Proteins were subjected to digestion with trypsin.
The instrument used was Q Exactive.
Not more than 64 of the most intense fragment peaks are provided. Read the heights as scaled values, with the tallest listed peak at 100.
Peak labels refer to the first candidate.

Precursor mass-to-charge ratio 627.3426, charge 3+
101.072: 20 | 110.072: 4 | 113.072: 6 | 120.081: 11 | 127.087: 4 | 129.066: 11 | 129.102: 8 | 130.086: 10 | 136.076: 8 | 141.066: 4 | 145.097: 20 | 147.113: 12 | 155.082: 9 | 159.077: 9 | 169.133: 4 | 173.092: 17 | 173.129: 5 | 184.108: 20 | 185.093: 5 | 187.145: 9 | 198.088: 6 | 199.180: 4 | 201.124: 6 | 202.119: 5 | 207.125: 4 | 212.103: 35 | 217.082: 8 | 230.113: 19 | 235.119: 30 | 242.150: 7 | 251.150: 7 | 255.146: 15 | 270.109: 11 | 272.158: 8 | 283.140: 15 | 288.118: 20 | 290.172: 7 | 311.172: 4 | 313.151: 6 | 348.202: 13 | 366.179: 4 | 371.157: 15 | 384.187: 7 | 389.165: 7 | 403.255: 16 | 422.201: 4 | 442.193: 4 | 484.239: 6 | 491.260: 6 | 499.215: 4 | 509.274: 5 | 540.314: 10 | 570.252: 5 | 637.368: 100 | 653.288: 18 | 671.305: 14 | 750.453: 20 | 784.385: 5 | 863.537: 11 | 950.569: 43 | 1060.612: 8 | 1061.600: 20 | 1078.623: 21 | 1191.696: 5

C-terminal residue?
Lysine, written K.

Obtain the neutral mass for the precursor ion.
M = (m/z − 1.00728) × 3 = 1879.006 Da.

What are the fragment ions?
y(1) at 147.113, y(2) at 290.172, y(3) at 403.255, y(4) at 540.314, y(5) at 637.368, y(6) at 750.453, y(7) at 863.537, y(8) at 950.569, y(9) at 1078.623, b(2) at 129.066, b(3) at 230.113, y(1)-H2O at 129.102, y(1)-NH3 at 130.086, y(2)-H2O at 272.158, y(9)-H2O at 1060.612, y(9)-NH3 at 1061.600, b(3)-H2O at 212.103, b(4)-H2O at 283.140, b(5)-H2O at 384.187, b(6)-H2O at 499.215, b(7)-H2O at 570.252, b(8)-H2O at 671.305, b(9)-H2O at 784.385, a(2) at 101.072, a(3) at 202.119, GT-H2O internal at 141.066, TA-CO internal at 145.097, TA-H2O internal at 155.082, GT internal at 159.077, TA internal at 173.092, SL-CO internal at 173.129, SL internal at 201.124, PH-CO internal at 207.125, TD internal at 217.082, PH internal at 235.119, IQ internal at 242.150, HL internal at 251.150, ATD-H2O internal at 270.109, ATD internal at 288.118, LPH internal at 348.202, TATD internal at 389.165, PHLE(me) internal at 491.260, imm(H) at 110.072

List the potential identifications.
* AGTATDATIQSLLPHLE(me)K: 90%

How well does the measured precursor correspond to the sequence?
By calculation the m/z is 627.3423, which means an error of +0.5 ppm.